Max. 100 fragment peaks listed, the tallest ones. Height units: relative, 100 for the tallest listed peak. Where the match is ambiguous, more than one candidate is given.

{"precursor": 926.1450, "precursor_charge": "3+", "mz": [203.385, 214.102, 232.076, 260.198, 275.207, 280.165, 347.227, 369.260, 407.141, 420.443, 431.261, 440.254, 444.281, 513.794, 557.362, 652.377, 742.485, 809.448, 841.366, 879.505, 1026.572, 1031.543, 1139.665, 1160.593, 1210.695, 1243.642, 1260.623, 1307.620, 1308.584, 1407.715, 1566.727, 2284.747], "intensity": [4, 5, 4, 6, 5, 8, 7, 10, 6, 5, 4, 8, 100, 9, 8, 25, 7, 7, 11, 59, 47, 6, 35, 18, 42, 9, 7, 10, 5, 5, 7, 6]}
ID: LVRPADINFLAC(cam)VM(ox)EC(cam)EGKLPSLK (confidence 99%)
Modified residues: carbamidomethylation on C12, oxidation on M14 and carbamidomethylation on C16; Precursor error: +0.4 ppm; Precursor neutral mass: 2775.413 Da; Residues the ladder does not order: L1-R3, P4-D6, I7-N8, C12-V13, C16-E17, G18-K19, L23-K24
Labelled peaks: 232.08: AC(cam) internal, 260.20: y2, 347.23: y3, 369.26: b3, 407.14: C(cam)VM(ox) internal, 440.25: b8++, 444.28: y4, 513.79: b9++, 557.36: y5, 652.38: b6, 742.49: y7, 879.51: b8, 1026.57: b9, 1031.54: y9, 1139.67: b10, 1160.59: y10, 1210.70: b11, 1307.62: y11, 1566.73: y13

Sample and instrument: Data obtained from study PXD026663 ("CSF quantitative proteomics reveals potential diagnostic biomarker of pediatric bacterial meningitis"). The sample was taken from Homo sapiens. The sample: material: cerebrospinal fluid. The protease here was trypsin. Measured on Q Exactive. The software merged each recognised isotope cluster into one peak at charge 1.